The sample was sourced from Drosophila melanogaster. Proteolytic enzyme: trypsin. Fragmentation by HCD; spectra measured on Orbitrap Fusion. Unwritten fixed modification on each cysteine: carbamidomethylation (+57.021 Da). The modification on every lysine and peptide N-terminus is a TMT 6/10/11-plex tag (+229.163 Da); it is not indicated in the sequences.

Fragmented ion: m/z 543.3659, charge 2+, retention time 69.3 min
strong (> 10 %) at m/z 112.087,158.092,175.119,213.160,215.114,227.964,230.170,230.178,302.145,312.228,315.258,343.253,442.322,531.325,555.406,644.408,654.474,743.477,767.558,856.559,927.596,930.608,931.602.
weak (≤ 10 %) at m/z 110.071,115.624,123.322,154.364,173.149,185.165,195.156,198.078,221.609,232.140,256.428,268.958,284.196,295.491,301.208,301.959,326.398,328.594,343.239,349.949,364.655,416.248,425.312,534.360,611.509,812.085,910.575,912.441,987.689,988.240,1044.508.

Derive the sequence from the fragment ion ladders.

Precursor m/z 543.3659, charge 2+, neutral mass 1084.717 Da.

y ions read from the C-terminal end; the starting point is water plus a proton (19.018):
y1 175.119: +156.101 = R
y2 232.140: +57.021 = G
y(n) 531.325: +299.185 = a gap (residues unknown)
y(n) 644.408: +113.083 = L/I
y(n) 743.477: +99.069 = V
MH+ minus the last y ion: 342.25 = L/I with the terminal +229.16

Here is the b series, read from the N-terminus and starting from a proton (1.007):
b1 343.253: +342.246 = L/I with the terminal +229.16
b2 442.322: +99.069 = V
b3 555.406: +113.084 = L/I
b4 654.474: +99.068 = V
b5 767.558: +113.084 = L/I
Subtract the last b ion from the whole peptide (MH+, less water): 300.16 = a gap (residues unknown)

From b 767.558, y 232.140 and the neutral mass: 87.03 = S

The peptide comes out as IVIVLSGR, calculated mass 1084.717 Da. The steps do not tell L from I, so the letters chosen there are not shown by the ladders.

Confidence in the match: 99%
Assignments:
112.087 R-NH3 immonium
158.092 y1-NH3
175.119 y1
185.165 internal VI-CO
213.160 internal VI
215.114 y2-NH3
230.170 cleaved tag
232.140 y2
302.145 y3-NH3
312.228 internal VIV
315.258 a1
343.253 b1
425.312 internal VIVL
442.322 b2
531.325 y5
534.360 parent-H2O^2+
555.406 b3
644.408 y6
654.474 b4
743.477 y7
767.558 b5